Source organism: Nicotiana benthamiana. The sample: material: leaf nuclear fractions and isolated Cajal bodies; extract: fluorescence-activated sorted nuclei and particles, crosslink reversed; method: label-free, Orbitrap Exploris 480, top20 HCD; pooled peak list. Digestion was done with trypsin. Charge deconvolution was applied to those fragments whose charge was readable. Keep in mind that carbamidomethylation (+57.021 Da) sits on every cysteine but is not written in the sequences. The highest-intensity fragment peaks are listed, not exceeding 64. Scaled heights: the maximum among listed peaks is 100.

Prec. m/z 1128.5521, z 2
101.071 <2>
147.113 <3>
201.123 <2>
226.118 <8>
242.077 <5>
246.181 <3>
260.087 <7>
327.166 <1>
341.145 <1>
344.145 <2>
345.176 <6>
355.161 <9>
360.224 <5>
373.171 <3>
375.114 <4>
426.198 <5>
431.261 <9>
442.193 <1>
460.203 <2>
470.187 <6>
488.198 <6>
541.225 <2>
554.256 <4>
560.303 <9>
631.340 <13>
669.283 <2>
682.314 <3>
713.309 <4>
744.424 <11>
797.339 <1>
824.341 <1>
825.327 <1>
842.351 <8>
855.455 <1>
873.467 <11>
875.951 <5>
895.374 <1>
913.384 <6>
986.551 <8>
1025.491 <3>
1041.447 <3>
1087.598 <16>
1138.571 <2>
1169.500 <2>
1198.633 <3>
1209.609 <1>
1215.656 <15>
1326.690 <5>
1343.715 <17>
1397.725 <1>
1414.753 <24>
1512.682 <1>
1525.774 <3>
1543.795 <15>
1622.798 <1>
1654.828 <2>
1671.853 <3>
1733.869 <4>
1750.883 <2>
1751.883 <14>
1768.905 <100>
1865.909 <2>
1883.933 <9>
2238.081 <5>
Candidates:
1. GSDIDPQEAQQTLELAEANVK (99%)
Modified residues: none
Monoisotopic mass: 2255.0917 Da
Intensity explained: 93%
Bond coverage: 18 of 20
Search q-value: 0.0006
Source protein: ATP synthase epsilon chain, chloroplastic (atpE, Q3C1J6)
Neutral mass: 2255.090 Da
Ion assignments: y16 (1768.905), y13 (1414.753), y12 (1343.715), y10 (1087.598), y11 (1215.656), y14 (1543.795), y16-NH3 (1751.883), y6 (631.340), y8 (873.467), y7 (744.424), y5 (560.303), y17 (1883.933), b4-H2O (355.161), y4 (431.261), b8 (842.351), PQ internal (226.118), y9 (986.551), b3 (260.087), b5 (488.198), b5-H2O (470.187), b9 (913.384), a4 (345.176), PQEA internal (426.198), y12-NH3 (1326.690), y3 (360.224), y16-H2O^2+ (875.951), b3-H2O (242.077), b7 (713.309), PQEAQ internal (554.256), y15 (1671.853), y11-NH3 (1198.633), b10 (1041.447), PQEAQQ internal (682.314), b4 (373.171), y14-H2O (1525.774), y1 (147.113), y2 (246.181), DID internal (344.145), y17-H2O (1865.909), y16-H2O (1750.883), b11 (1169.500), a5 (460.203), y15-NH3 (1654.828), immonium Q (101.071), y8-H2O (855.455), b8-H2O (824.341), b8-NH3 (825.327), b9-H2O (895.374), y13-NH3 (1397.725), b14 (1512.682), DPQ internal (341.145)